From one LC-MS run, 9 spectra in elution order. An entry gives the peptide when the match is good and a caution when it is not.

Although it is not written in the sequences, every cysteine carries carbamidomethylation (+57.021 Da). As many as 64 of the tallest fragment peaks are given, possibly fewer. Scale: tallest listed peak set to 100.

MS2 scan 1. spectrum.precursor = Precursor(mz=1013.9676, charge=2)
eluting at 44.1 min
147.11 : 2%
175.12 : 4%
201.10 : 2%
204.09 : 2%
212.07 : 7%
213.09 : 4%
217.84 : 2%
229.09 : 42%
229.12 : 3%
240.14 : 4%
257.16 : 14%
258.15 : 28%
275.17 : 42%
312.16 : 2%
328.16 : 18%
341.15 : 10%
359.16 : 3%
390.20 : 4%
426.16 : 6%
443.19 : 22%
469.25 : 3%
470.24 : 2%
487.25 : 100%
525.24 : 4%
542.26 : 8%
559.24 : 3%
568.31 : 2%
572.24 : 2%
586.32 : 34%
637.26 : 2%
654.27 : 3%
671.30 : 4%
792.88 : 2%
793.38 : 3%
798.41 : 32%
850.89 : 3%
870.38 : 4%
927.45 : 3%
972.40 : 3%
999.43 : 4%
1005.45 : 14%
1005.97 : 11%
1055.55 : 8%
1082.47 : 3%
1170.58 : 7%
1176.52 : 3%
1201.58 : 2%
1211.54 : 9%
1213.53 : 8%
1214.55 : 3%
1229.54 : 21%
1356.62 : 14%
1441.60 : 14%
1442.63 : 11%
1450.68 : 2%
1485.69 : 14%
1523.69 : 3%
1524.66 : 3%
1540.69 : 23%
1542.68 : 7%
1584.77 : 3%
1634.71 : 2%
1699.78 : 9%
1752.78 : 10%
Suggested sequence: unassigned

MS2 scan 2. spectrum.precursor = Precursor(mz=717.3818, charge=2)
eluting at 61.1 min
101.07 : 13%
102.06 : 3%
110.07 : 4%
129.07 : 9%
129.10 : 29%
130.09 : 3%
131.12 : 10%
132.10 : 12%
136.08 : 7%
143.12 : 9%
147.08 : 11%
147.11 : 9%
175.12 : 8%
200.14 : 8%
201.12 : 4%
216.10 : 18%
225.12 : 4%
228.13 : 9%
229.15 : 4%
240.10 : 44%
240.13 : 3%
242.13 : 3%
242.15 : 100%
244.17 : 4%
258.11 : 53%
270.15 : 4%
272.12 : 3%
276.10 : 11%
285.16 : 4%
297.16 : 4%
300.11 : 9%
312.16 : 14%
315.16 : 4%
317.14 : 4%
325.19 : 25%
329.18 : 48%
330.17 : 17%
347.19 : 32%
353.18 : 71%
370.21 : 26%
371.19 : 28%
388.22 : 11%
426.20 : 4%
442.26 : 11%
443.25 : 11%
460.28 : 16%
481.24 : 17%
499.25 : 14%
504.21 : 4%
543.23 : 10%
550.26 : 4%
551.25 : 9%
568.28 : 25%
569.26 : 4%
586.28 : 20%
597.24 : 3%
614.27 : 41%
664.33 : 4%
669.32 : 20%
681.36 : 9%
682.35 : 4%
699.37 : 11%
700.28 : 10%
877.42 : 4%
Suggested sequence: none found

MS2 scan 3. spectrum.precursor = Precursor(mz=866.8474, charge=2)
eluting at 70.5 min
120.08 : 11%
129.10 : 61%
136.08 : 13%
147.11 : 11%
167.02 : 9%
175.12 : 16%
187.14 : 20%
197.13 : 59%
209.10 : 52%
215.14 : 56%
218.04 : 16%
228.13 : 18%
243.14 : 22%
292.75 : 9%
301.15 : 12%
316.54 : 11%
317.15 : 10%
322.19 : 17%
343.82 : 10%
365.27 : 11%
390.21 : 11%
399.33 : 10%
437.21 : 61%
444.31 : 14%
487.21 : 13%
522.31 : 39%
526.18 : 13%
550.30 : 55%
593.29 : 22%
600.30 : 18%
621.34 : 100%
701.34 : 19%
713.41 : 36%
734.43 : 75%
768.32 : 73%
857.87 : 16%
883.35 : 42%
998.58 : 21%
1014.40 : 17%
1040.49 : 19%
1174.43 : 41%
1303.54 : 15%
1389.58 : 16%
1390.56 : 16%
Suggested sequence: LTAGSECMDGPCCFK
Confidence in the match: probable, 90%
Competing matches: none close
Cleavages seen: 6 of 14
Peak identities: 120.08 (imm. F) | 129.10 (y1-H2O) | 147.11 (y1) | 187.14 (a2) | 197.13 (b2-H2O) | 215.14 (b2) | 317.15 (internal TAGS) | 768.32 (y6) | 883.35 (y7) | 1014.40 (y8) | 1174.43 (y9)

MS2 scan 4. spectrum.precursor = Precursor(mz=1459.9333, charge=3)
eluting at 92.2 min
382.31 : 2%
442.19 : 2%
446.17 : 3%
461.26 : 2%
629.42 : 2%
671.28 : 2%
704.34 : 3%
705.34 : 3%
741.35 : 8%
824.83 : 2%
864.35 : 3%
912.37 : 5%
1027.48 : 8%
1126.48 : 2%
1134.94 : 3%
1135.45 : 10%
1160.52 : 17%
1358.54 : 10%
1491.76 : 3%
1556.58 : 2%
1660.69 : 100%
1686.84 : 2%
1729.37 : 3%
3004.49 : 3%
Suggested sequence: not identified

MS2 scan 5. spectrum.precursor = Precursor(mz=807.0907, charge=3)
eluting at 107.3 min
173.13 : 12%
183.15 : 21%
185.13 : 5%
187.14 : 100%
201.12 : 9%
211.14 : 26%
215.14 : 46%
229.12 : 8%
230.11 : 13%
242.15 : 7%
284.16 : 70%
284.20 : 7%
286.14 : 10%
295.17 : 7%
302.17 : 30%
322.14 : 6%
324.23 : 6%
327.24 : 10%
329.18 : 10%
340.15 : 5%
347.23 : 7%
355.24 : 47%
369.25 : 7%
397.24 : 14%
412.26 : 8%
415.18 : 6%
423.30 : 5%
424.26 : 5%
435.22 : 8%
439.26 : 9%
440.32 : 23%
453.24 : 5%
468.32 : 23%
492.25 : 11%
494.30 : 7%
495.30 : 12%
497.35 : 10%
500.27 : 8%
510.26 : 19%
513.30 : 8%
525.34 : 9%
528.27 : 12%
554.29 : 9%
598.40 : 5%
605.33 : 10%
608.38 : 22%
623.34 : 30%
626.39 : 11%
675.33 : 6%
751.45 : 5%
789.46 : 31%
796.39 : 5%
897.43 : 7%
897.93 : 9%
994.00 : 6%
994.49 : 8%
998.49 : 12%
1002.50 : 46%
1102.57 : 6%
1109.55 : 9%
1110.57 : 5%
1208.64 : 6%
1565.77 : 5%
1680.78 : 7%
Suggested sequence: no peptide assigned

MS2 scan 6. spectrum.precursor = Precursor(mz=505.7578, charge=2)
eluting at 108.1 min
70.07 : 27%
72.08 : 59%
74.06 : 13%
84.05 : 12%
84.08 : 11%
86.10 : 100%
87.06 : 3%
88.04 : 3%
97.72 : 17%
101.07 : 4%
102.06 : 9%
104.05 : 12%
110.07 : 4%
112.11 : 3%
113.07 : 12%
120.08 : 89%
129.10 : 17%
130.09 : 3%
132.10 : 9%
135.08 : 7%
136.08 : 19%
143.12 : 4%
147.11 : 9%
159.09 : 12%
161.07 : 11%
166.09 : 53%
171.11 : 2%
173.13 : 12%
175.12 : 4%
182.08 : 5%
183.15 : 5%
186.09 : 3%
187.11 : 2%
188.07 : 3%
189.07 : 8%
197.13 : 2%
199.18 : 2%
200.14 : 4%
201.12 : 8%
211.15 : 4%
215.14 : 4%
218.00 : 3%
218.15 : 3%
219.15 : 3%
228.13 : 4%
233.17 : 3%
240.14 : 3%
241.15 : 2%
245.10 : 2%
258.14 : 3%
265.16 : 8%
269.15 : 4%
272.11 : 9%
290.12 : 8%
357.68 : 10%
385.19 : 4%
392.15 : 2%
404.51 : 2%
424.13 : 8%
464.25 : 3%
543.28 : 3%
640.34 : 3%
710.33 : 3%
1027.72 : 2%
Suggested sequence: unidentified

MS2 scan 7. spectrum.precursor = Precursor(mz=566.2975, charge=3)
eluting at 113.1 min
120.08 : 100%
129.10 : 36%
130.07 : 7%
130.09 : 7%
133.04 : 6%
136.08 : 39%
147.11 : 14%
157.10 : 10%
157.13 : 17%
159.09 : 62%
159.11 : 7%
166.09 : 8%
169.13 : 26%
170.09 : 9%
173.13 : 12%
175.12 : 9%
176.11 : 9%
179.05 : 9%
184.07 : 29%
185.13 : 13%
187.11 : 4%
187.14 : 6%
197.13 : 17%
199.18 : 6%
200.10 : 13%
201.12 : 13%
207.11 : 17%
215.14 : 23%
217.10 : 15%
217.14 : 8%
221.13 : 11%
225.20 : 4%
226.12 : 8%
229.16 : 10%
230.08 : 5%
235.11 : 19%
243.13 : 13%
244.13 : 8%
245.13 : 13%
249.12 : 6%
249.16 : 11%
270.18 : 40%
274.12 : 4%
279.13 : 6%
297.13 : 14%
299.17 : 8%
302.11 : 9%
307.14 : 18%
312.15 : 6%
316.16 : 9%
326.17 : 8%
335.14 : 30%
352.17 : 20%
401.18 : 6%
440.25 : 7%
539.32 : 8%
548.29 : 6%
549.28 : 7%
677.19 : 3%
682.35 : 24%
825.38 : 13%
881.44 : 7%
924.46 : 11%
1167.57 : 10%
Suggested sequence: FSVPVDKVFEELCK
Confidence in the match: secure, 98%
Competing matches: none close
Cleavages seen: 7 of 13
Peak identities: 120.08 (imm. F) | 129.10 (y1-H2O) | 130.09 (y1-NH3) | 133.04 (imm. C(cam)) | 147.11 (y1) | 207.11 (a2) | 217.10 (b2-H2O) | 235.11 (b2) | 307.14 (y2) | 312.15 (internal PVD) | 316.16 (b3-H2O) | 440.25 (internal PVDK) | 539.32 (internal PVDKV) | 682.35 (y11++) | 825.38 (y6) | 924.46 (y7) | 1167.57 (y9)

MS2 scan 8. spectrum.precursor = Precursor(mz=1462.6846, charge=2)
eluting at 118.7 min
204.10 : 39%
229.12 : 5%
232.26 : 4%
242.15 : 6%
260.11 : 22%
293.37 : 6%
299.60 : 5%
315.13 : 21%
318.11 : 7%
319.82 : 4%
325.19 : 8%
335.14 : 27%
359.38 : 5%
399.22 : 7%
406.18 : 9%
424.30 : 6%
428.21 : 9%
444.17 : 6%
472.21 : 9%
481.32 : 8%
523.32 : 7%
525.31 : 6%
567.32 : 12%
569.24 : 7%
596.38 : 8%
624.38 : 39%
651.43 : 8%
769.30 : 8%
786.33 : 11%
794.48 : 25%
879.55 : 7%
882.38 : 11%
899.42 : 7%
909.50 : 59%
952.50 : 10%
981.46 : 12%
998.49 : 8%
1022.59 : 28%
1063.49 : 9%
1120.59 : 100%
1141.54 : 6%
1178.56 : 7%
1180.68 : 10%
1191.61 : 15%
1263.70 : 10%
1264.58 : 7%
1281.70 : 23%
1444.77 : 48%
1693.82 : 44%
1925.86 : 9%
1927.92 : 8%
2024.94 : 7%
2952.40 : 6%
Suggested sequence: unknown

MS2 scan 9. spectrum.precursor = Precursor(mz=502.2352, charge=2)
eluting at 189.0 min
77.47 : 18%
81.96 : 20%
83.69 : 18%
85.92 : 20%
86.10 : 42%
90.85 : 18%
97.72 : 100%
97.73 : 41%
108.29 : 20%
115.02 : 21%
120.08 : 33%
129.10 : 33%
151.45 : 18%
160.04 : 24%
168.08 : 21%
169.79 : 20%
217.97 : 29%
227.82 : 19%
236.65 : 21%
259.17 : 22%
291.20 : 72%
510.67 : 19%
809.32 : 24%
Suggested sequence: none found

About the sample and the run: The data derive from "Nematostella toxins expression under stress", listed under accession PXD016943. Species: Nematostella vectensis. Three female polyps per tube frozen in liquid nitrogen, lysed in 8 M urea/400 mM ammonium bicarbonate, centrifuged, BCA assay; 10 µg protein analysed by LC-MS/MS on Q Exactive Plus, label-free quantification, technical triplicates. The protein sample was treated with trypsin for digestion. The method of fragmentation was HCD.